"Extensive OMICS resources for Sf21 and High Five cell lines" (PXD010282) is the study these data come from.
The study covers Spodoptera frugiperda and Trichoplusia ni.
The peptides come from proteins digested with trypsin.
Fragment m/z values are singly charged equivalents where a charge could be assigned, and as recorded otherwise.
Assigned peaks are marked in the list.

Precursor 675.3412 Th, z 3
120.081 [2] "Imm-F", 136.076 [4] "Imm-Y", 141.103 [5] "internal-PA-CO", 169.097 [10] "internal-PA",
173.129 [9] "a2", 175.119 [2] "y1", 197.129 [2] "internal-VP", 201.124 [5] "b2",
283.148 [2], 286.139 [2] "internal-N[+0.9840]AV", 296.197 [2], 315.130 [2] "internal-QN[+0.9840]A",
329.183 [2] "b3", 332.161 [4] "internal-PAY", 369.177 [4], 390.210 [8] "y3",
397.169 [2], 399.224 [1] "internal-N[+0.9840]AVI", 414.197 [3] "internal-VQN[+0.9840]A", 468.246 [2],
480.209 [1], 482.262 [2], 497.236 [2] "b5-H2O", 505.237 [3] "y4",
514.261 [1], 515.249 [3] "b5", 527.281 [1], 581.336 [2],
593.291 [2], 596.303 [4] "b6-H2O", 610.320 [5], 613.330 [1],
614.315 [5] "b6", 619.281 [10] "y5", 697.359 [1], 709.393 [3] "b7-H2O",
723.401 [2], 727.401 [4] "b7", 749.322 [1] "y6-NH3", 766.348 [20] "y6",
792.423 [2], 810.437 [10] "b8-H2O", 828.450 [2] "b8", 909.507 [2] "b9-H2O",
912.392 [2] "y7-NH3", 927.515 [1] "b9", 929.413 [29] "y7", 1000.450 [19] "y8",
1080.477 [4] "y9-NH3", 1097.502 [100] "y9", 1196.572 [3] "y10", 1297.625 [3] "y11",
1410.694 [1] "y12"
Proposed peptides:
#1 TVQN[+0.9840]AVITVPAYFNDSQR - 0.95
PTMs: deamidation on N4
Calculated mass: 2023.0011 Da
Error: +0.3 ppm
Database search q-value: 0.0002
Order not fixed by the main ion series: T1-V2, N4-A5, S16-Q17